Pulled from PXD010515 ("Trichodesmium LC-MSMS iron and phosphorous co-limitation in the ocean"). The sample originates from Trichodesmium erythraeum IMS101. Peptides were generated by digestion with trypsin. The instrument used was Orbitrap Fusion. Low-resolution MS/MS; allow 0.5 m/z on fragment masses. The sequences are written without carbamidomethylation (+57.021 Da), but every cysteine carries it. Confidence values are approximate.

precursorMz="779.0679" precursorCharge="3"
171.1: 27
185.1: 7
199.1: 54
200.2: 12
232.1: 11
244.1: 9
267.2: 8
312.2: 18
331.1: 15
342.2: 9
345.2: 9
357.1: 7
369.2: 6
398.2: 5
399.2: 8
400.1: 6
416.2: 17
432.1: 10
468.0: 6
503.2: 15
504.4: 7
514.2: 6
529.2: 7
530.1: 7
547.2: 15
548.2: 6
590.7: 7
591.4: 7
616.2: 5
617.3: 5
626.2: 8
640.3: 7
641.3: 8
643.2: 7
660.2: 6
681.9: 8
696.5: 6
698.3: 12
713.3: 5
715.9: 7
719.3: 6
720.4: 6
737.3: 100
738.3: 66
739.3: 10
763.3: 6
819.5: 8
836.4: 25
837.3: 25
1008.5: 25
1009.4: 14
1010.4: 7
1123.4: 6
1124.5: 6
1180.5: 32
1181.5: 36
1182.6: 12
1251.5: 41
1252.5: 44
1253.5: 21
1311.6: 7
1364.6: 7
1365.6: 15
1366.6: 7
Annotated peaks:
| m/z | ion |
|---|---|
| 171.1 | a_2 |
| 199.1 | b_2 |
| 232.1 | y_2 |
| 312.2 | b_3 |
| 345.2 | y_3 |
| 398.2 | y_4-H2O |
| 399.2 | y_4-NH3 |
| 416.2 | y_4 |
| 503.2 | y_5 |
| 504.4 | y_5 iso1 |
| 590.7 | y_12++ |
| 617.3 | y_13-H2O++ |
| 626.2 | y_13++ |
| 640.3 | y_6 |
| 641.3 | b_6 |
| 719.3 | y_7-H2O |
| 737.3 | y_7 |
| 819.5 | y_8-NH3 |
| 836.4 | y_8 |
| 1008.5 | y_10 |
| 1009.4 | y_10 iso1 |
| 1123.4 | y_11 |
| 1180.5 | y_12 |
| 1251.5 | y_13 |
| 1364.6 | y_14 |
Possible sequences:
#1 VVIIDTSNEIAGDGDVPHSAIGR 99%
Chemical formula: C99H163N29O36
Mass error: +0.1 ppm
Bonds covered: 15 of 22
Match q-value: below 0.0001
Source protein: Single-stranded nucleic acid binding R3H (Tery_3015, Q110A4)
Position in protein: 155-177
Protein's organism: Trichodesmium erythraeum
Order not shown by the fragments: I4-T6, S7-E9, G14-D15, G22-R23